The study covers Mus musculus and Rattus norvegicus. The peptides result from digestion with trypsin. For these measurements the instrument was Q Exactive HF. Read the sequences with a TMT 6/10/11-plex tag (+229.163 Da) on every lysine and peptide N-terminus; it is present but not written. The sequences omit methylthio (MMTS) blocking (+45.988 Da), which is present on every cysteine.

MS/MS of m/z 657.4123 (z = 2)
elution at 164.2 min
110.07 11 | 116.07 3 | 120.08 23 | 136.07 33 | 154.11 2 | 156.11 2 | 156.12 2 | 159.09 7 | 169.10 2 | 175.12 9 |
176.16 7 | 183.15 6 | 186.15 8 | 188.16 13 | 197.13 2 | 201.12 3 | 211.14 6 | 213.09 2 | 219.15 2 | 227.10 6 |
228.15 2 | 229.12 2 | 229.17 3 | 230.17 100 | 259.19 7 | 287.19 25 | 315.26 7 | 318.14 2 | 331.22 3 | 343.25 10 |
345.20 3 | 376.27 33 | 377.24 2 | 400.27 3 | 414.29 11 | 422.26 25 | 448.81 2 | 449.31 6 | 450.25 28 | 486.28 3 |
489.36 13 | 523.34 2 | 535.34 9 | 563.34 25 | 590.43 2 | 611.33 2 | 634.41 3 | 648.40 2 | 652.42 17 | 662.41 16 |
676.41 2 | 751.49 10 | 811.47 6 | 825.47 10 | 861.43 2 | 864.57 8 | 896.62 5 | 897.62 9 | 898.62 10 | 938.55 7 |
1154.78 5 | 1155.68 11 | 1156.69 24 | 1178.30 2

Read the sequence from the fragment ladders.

The precursor m/z of 657.4123 at charge 2+ translates to a neutral mass of 1312.810 Da.

y ions read from the C-terminal end; the starting point is water plus a proton (19.018):
y1 376.27: +357.25 = K(+229.16)
y2 489.36: +113.09 = L/I
y3 652.42: +163.06 = Y
y4 751.49: +99.07 = V
y5 864.57: +113.08 = L/I
What remains between the final y ion and the whole peptide (MH+)? 449.25 = a gap that could be G + Y, after taking off the terminal +229.16

b series | from N-terminus | start H+ (1.007):
b1 287.19: +286.18 = G with the terminal +229.16
b2 450.25: +163.06 = Y
b3 563.34: +113.09 = L/I
b4 662.41: +99.07 = V
b5 825.47: +163.06 = Y
b6 938.55: +113.08 = L/I
Spacing between the final b ion and MH+ minus water: 357.26 = K(+229.16)

Result: GYLVYLK, 1312.816 Da (calculated). The ladders do not distinguish L from I.

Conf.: high, 99%
Identified fragments:
Y immonium: 136.07
cleaved tag: 230.17
a1: 259.19
b1: 287.19
y1: 376.27
a2: 422.26
b2: 450.25
y2: 489.36
a3: 535.34
b3: 563.34
y3-H2O: 634.41
p-H2O^2+: 648.40
y3: 652.42
b4: 662.41
y4: 751.49
b5: 825.47
y5: 864.57
b6: 938.55